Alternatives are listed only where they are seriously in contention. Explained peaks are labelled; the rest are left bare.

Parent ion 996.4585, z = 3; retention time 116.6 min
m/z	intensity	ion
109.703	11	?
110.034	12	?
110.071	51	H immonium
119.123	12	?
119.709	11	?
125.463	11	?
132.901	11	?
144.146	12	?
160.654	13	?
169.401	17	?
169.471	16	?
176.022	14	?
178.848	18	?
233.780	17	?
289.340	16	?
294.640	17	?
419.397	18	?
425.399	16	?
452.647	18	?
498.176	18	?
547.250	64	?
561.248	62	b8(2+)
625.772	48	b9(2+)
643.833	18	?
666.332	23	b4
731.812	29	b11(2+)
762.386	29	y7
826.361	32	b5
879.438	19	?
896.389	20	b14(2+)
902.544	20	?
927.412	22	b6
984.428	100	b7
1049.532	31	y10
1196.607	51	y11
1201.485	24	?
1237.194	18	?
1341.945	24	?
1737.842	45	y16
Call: [TMT6plex]-ESGYC[Carbamidomethyl]TGHEPDSLEFSTVGGWVSTR
Confidence: 90%
PTMs: a TMT 6/10/11-plex tag on the N-terminus and carbamidomethylation on C5
Chemical formula: C126[13C]4H192N33[15N]O45S
Precursor error: -2.3 ppm
Explained intensity: 54%
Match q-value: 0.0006
Taxon: Felis catus
Neutral mass: 2986.354 Da
Residues the ladder does not order: E1-Y4, P10-D11, S12-E14, S16-V18, G19-R25

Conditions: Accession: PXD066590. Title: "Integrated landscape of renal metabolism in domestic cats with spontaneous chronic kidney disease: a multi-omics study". Species of origin: Felis catus. Digested with trypsin. MS used: Orbitrap Fusion Lumos.